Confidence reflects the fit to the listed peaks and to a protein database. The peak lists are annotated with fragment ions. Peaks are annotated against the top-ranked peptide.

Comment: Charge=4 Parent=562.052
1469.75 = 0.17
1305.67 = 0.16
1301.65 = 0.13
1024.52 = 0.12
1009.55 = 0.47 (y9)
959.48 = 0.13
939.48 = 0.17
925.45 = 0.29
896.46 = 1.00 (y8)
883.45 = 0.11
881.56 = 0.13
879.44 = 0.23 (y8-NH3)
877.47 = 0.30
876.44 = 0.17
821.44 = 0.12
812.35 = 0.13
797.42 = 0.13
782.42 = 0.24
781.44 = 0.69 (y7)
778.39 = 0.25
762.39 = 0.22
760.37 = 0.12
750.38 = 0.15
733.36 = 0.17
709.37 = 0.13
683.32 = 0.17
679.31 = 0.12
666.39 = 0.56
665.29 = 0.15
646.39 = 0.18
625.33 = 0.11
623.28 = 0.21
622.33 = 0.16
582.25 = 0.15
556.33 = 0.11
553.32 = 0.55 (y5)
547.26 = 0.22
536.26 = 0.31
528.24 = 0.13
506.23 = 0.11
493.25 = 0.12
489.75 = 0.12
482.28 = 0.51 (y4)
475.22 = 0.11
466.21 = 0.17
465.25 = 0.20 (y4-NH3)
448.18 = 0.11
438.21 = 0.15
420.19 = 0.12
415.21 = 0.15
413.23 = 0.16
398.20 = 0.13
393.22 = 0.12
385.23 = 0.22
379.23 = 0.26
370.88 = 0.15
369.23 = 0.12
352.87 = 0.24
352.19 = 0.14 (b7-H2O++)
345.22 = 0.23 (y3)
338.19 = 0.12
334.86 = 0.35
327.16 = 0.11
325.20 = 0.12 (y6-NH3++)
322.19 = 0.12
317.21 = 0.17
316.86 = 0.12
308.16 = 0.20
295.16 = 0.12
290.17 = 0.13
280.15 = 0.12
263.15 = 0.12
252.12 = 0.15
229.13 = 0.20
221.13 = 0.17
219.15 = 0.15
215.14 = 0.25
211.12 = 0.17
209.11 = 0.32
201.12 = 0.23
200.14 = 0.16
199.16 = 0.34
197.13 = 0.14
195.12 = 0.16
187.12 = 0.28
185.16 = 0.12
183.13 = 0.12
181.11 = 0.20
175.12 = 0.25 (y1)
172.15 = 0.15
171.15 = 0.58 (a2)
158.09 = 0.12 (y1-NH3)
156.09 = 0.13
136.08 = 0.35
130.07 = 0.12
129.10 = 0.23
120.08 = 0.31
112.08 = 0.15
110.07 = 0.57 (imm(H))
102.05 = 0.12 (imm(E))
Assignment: VVITHNGSSVELIDDLAHAVR (0.90)
Chemical formula: C97H161N29O32; Calculated mass: 2244.1862 Da; Matched intensity: 28%; Backbone bonds with an ion: 7 of 20; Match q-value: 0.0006; Source protein: Diphtheria toxin repressor (dtxR, Q8NP95); Residues: 202-222; Organism: Corynebacterium glutamicum; Order not fixed by the main ion series: V1-L12, D15-L16, A19-V20

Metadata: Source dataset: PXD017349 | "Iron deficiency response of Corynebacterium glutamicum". In terms of species, the sample is from Corynebacterium glutamicum ATCC 13032. Sample conditions: strain: ATCC 13032; genotype: wild type; material: cells; medium: glucose minimal medium; time: late exponential phase; treatment: regular iron; dose: 36 µM iron. Digestion protease: trypsin. Data were collected on TripleTOF 6600.